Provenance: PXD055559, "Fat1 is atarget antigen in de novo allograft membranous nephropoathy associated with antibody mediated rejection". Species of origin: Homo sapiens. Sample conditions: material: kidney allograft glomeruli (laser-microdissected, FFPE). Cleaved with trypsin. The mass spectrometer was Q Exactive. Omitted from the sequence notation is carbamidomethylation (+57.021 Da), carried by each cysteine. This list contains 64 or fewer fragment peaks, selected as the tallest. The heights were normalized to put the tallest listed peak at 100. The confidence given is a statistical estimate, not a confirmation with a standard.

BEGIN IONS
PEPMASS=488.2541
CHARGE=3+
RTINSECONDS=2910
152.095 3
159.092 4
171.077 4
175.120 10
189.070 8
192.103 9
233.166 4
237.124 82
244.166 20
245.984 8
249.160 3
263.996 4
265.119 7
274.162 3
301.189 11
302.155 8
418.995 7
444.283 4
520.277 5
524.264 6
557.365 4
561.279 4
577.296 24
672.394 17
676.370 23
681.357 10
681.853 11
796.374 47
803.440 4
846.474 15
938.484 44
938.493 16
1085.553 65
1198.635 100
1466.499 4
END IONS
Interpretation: TYLFK(+14.02)GSQYWR
Posterior probability: 0.90
Modified residues: methylation on K5; Elemental formula: C71H99N17O17; Calculated mass: 1461.7405 Da; Cleavages seen: 7 of 10; Protein match: Vitronectin (VTN, P04004); Protein positions: 219-229; Residues the ladder does not order: G6-Q8, Y9-W10
Marked peaks:
- 175.120: y1
- 524.264: y3
- 796.374: y6
- 938.484: y7
- 1085.553: y8
- 1198.635: y9
- 681.357: y10++
- 265.119: b2
- 237.124: a2
- 159.092: immonium W
- 681.853: y10++ 13C